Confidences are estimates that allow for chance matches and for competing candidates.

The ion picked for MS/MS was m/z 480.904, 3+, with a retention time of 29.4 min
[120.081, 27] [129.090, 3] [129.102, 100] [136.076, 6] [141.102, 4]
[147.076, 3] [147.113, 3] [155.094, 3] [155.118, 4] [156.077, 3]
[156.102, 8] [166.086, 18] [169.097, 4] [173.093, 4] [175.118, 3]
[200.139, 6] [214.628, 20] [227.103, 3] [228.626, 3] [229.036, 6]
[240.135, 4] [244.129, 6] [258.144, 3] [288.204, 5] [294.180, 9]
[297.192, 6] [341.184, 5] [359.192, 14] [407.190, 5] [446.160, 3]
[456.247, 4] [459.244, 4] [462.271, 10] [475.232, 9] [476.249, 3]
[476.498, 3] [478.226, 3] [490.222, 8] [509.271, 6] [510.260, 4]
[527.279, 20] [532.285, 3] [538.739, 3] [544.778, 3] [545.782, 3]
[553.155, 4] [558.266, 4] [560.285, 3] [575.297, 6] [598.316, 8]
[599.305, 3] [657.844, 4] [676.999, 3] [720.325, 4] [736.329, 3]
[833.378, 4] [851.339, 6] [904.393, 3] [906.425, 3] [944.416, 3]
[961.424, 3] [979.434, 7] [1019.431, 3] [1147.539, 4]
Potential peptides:
1. KDYKAEEDPAKF | almost certain
Modified residues: none
Chemical formula: C65H97N15O22
Calculated monoisotopic mass: 1439.6933 Da
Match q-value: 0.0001
Organism: Homo sapiens
Neutral mass: 1439.690 Da
Fragment assignments: F immonium 120.081 | y1 166.086 | y4 462.271 | y2 294.180 | p-17^3 475.232 | b8^2 490.222 | b8 979.434 | internal PAK 297.192 | b2 244.129 | Y immonium 136.076 | b3 407.190 | b10 1147.539 | b2-17 227.103 | y8 906.425 | b8-18 961.424 | internal DYKA 478.226

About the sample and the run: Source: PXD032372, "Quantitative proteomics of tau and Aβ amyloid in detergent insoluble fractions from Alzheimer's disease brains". This sample is of Homo sapiens origin. Sample details: material: frontal cortex; clinical group: Alzheimer's disease. Proteolysis was carried out with Lys-N. Note that the data were acquired on Orbitrap Eclipse with HCD fragmentation.